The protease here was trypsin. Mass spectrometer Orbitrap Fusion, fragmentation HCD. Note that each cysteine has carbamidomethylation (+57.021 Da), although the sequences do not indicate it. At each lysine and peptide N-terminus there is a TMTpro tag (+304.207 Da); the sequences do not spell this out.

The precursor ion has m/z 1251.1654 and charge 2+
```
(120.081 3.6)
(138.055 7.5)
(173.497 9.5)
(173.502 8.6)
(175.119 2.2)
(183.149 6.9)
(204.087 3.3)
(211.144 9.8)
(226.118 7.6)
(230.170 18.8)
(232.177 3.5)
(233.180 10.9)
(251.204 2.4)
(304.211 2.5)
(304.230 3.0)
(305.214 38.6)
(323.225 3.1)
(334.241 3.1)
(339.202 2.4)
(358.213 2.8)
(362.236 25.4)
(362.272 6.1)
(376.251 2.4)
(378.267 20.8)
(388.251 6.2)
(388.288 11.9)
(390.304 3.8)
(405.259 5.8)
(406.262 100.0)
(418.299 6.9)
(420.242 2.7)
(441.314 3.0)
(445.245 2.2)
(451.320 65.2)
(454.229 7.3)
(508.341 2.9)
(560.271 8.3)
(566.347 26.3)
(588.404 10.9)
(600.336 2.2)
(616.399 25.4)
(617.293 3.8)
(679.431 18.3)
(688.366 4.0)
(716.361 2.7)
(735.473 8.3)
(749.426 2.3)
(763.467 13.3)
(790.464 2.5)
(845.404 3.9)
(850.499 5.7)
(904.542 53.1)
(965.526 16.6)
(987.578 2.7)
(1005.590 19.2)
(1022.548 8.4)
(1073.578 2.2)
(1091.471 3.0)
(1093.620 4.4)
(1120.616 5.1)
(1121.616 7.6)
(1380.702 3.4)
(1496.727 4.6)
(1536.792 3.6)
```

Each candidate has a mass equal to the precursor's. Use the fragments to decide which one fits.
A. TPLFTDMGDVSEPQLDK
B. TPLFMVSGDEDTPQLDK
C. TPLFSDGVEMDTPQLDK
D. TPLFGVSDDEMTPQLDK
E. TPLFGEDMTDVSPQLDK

TPLFSDGVEMDTPQLDK, option C. The matched b and y ions number 8 for A, 10 for B, 16 for C, 11 for D and 7 for E.

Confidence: fairly confident, 90%
Fragment matches: immonium F at 120.081, internal PL-CO at 183.149, internal PL at 211.144, internal PQ at 226.118, tag ion at 305.214, internal PQL at 339.202, internal PLF at 358.213, a1 at 378.267, b1 at 406.262, internal PLFS at 445.245, y1 at 451.320, internal PQLD at 454.229, internal PLFSD at 560.271, y2 at 566.347, a3 at 588.404, b3 at 616.399, internal PLFSDG at 617.293, y3 at 679.431, a4 at 735.473, b4 at 763.467, y4-NH3 at 790.464, b5 at 850.499, y5 at 904.542, b6 at 965.526, y6-H2O at 987.578, y6 at 1005.590, b7 at 1022.548, a8 at 1093.620, y7 at 1120.616, b8 at 1121.616, y9 at 1380.702, b11 at 1496.727, y11 at 1536.792